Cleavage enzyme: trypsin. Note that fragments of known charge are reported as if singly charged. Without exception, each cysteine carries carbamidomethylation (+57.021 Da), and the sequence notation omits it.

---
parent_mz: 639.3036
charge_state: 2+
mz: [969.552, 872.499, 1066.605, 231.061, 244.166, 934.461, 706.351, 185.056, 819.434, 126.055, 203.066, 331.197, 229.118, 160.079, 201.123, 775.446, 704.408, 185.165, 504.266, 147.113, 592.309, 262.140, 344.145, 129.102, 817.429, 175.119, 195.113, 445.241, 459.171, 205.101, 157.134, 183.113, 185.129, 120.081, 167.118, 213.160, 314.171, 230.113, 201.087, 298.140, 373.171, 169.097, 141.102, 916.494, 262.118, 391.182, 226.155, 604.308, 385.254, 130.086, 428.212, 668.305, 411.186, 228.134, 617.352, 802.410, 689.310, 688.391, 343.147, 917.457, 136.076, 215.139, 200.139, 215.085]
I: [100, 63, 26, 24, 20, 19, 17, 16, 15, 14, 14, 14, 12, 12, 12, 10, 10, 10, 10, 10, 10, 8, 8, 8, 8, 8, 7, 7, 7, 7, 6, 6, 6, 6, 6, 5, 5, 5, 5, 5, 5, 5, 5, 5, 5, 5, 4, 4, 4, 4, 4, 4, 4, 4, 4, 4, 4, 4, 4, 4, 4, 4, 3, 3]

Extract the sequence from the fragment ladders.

From precursor m/z 639.3036 and charge 2+, the neutral mass comes to 1276.593 Da.

y series, reading in from the C-terminus, initial value water plus a proton (19.018):
y1 147.113: +128.095 = K
y2 244.166: +97.053 = P
y3 331.197: +87.031 = S
y4 445.241: +114.044 = N
y5 592.309: +147.068 = F
y6 706.351: +114.042 = N
y7 819.434: +113.083 = L/I
y8 934.461: +115.027 = D
The last y ion falls 343.14 short of MH+, which corresponds to an open gap

b fragments, read from the N-terminus, starting with one proton (1.007):
b2 231.061: +230.054 = possibly D + D
b3 344.145: +113.084 = L/I
b4 459.171: +115.026 = D

What the steps support is {230.054}LDLNFNSPK; they leave the rest open. L is written for L/I.

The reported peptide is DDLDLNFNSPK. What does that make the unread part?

Gap 230.054 -> DD (230.054)
The whole peptide comes to 1276.594 Da, against 1276.593 measured.

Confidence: near certain
Peak annotations: 120.081 = imm. F; 129.102 = y(1)-H2O; 130.086 = y(1)-NH3; 147.113 = y(1); 203.066 = a(2); 226.155 = y(2)-H2O; 231.061 = b(2); 244.166 = y(2); 314.171 = y(3)-NH3; 331.197 = y(3); 344.145 = b(3); 428.212 = y(4)-NH3; 445.241 = y(4); 459.171 = b(4); 592.309 = y(5); 706.351 = y(6); 802.410 = y(7)-NH3; 819.434 = y(7); 934.461 = y(8)